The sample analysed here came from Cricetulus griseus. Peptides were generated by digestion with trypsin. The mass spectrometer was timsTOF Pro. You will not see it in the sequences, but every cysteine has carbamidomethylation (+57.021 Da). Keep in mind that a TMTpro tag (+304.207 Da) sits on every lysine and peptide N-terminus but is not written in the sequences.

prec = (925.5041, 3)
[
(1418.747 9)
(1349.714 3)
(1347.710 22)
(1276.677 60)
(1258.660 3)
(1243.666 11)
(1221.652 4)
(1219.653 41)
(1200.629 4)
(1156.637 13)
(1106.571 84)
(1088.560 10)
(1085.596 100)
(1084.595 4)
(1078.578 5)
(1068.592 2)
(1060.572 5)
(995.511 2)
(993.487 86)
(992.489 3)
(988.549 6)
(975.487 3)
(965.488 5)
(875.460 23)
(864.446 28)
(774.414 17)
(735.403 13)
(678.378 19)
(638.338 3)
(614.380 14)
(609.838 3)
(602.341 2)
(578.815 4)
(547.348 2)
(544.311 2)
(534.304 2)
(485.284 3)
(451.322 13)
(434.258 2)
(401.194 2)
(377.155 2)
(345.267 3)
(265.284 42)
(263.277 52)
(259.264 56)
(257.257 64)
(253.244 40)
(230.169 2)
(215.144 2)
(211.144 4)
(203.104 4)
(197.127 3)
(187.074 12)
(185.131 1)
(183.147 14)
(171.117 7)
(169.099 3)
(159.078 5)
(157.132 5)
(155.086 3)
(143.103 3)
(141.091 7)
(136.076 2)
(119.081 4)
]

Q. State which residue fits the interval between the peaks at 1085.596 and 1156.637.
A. Subtraction gives 71.041, which matches the residue mass of alanine (A) (71.037).

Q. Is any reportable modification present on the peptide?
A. Nope.

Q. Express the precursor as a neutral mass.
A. Computed: 2773.490 Da. Method: (m/z − 1.00728) × 3.

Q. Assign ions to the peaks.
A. y1 at 451.322 | y2 at 614.380 | y3 at 774.414 | y4 at 875.460 | y5 at 988.549 | y6 at 1085.596 | y7 at 1156.637 | y7²⁺ at 578.815 | y8 at 1243.666 | b1 at 434.258 | b2 at 547.348 | b3 at 678.378 | b4 at 735.403 | b5 at 864.446 | b6 at 993.487 | b7 at 1106.571 | b8 at 1219.653 | b9 at 1276.677 | b10 at 1347.710 | b11 at 1418.747 | y6-H2O²⁺ at 534.304 | b6-H2O at 975.487 | b7-H2O at 1088.560 | b9-H2O at 1258.660 | a6 at 965.488 | a7 at 1078.578 | int(SA) at 159.078 | int(PL-CO) at 183.147 | int(PL) at 211.144 | immonium Y at 136.076

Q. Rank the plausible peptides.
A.
- ELMGEEILGAALSAPLTCYK, high

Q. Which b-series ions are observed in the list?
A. b1, b2, b3, b4, b5, b6, b7, b8, b9, b10 and b11.